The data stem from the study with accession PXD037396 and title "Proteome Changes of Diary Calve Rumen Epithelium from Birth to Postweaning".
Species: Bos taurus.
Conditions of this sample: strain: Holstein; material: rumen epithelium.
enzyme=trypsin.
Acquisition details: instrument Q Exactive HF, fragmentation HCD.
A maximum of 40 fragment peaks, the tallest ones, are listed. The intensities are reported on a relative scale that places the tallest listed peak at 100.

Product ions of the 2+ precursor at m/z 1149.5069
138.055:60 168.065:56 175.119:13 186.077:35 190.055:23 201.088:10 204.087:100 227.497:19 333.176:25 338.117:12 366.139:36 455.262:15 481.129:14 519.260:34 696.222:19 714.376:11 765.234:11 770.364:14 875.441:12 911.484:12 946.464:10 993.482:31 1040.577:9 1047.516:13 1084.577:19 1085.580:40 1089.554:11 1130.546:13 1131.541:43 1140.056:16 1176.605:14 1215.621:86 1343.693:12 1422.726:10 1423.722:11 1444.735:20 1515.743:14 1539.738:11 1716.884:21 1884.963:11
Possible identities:
1. (ac)-M(ox)MC(cam)GGTSATQPATAETQAIADK	80%
2. (ac)-MM(ox)C(cam)GGTSATQPATAETQAIADK	10%
Too few site-determining ions to place the modification firmly.
Observed mass: 2296.999 Da
Assigned peaks for the first candidate: 333.176: y3+, 875.441: y8+, 1047.516: y10+, 1215.621: y12+, 1343.693: y13+, 1444.735: y14+, 1515.743: y15+, 190.055: b1+, 481.129: b3+, 696.222: b6+, 765.234: b7-H2O+